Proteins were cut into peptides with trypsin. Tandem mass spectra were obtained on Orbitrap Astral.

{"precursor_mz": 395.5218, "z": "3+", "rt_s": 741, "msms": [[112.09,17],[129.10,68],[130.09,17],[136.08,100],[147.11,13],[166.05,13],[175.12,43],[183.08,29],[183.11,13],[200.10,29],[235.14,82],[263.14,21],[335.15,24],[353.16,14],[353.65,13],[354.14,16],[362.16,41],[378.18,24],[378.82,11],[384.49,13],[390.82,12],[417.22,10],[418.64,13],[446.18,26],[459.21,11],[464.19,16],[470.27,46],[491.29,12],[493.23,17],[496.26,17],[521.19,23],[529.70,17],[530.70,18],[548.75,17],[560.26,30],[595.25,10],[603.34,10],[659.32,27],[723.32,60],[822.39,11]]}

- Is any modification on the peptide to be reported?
  Yes, the following: oxidation on M7.

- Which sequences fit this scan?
  AQYVYTM[+15.9949]HR
How sure: 99%

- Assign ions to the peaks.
  175.12 → y_1
459.21 → y_3
560.26 → y_4
723.32 → y_5
362.16 → y_5++
822.39 → y_6
493.23 → y_7++
200.10 → b_2
496.26 → y_4-CH4SO
659.32 → y_5-CH4SO
353.16 → y_5-H2O++
548.75 → y_8-NH3++
183.08 → b_2-NH3
235.14 → int(YV-CO)
263.14 → int(YV)
112.09 → imm R-NH3
136.08 → imm Y

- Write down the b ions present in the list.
  b2.

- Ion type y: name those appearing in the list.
  y1, y3, y4, y5, y6 and y7.

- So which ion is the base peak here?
  m/z 136.08 is due to imm Y, that is, the immonium ion of tyrosine.